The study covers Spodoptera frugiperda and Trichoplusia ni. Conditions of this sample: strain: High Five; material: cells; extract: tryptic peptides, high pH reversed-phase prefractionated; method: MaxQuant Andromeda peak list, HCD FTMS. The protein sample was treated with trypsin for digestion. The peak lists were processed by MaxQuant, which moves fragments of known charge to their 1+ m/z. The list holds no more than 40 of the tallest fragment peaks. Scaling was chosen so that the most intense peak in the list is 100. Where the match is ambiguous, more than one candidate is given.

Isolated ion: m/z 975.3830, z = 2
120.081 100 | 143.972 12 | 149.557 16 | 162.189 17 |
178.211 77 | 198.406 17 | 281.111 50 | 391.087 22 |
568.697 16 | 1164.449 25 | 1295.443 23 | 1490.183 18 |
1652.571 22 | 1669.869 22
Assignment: KEESESEDDDMGFGLFD, probability 0.60
Neutral mass: 1948.751 Da
Fragment matches: 120.081 -> F immonium, 281.111 -> y2, 1295.443 -> b11